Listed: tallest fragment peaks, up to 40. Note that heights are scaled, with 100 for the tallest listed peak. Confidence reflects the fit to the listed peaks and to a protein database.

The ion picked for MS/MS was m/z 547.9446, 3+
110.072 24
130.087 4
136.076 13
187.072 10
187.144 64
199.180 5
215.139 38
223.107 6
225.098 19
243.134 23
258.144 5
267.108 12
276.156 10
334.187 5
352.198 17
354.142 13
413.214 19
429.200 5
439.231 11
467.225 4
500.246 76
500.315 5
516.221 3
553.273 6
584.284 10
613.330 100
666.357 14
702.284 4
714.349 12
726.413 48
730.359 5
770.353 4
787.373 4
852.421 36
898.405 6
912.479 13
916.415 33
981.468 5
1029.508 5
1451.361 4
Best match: TIHSYQGQ(+0.98)IISHEK [high]
Mass error: -2.4 ppm; Intensity explained: 87%; Bond coverage: 10 of 13; Protein: Melanoma inhibitory activity protein 2 (MIA2, Q96PC5); Residues the ladder does not order: T1-I2, Y5-Q6, E13-K14
Fragment annotation: 110.072 [imm H]; 130.087 [y1-17]; 136.076 [imm Y]; 187.072 [internal-GQ(+0.98)]; 187.144 [a2]; 215.139 [b2]; 225.098 [internal-HS]; 243.134 [internal-Q(+0.98)I]; 258.144 [y2-18]; 267.108 [internal-HE]; 276.156 [y2]; 334.187 [b3-18]; 352.198 [b3]; 354.142 [internal-SHE]; 413.214 [y3]; 439.231 [b4]; 467.225 [internal-ISHE]; 500.246 [y4]; 516.221 [internal-HSYQ]; 584.284 [b5-18]; 613.330 [y5]; 714.349 [y12^2]; 726.413 [y6]; 730.359 [b6]; 770.353 [b7-17]; 787.373 [b7]; 898.405 [b8-18]; 912.479 [y8]; 916.415 [b8]; 1029.508 [b9]

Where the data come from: The origin of the sample is Homo sapiens. Digest: trypsin. MS/MS fragmentation: HCD.